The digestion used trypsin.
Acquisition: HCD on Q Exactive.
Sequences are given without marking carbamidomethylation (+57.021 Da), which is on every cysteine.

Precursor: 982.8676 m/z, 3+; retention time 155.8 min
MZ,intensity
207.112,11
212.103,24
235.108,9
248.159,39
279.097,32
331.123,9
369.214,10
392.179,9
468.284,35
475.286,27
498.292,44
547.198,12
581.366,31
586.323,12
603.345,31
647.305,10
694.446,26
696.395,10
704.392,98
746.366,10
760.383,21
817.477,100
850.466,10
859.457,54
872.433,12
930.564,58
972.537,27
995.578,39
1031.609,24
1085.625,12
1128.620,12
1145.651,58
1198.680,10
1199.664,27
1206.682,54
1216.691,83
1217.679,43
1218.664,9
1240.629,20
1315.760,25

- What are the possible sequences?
  YDLPASLVILSESNEVANTLLTQQVTK
How sure: probable

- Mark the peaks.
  [(248.16, "y2+"), (279.10, "b2+"), (331.12, "internal ESN"), (369.21, "internal LPAS"), (392.18, "b3+"), (468.28, "internal PASLV"), (475.29, "y4+"), (581.37, "internal PASLVI"), (586.32, "y5-NH3+"), (603.35, "y5+"), (647.31, "b6+"), (704.39, "y6+"), (760.38, "b7+"), (817.48, "y7+"), (859.46, "b8+"), (930.56, "y8+"), (972.54, "b9+"), (1031.61, "y9+"), (1085.63, "b10+"), (1128.62, "y10-NH3+"), (1145.65, "y10+"), (1198.68, "y11-H2O+"), (1199.66, "y11-NH3+"), (1216.69, "y11+"), (1315.76, "y12+")]